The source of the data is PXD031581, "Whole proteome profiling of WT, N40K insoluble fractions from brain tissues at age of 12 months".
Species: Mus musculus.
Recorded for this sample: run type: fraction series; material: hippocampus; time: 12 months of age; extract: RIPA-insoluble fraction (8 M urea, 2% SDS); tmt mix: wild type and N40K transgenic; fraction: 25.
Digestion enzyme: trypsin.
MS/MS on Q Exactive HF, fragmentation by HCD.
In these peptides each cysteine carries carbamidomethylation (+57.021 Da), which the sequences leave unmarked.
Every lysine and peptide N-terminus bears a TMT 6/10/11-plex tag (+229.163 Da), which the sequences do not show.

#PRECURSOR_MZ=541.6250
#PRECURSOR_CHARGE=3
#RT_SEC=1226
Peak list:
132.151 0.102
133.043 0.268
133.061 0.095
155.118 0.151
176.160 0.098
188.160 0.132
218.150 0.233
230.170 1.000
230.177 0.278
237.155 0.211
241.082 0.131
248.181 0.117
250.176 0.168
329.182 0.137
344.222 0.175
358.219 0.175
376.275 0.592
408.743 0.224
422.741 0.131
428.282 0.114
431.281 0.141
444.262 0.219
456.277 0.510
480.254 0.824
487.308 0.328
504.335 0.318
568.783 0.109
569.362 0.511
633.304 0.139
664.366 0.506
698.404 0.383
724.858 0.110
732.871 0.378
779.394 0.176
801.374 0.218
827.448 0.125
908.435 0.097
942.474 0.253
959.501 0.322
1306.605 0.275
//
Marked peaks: 230.170 cleaved tag, 480.254 b(6)++, 376.275 y(1), 569.362 b(3)-NH3, 456.277 b(2)-NH3, 664.366 y(3), 698.404 b(4)-NH3, 487.308 y(2)-NH3, 959.501 b(6), 504.335 y(2), 133.043 C(cam) immonium, 942.474 b(6)-NH3, 237.155 b(2)++, 779.394 y(4), 358.219 b(4)++, 422.741 b(5)++, 827.448 b(5)-NH3, 908.435 y(5)
Best hit: SRIEEDCQK
Conf.: 99%
Molecular formula: C61[13C]8H117N17[15N]2O23S; Theoretical neutral mass: 1621.8500 Da; Precursor error: +2.0 ppm; Matched intensity: 64%; Protein: Myeloid differentiation primary response protein MyD88 (Myd88, P22366); Residues: 107-115; Organism: Mus musculus; Precursor neutral mass: 1621.853 Da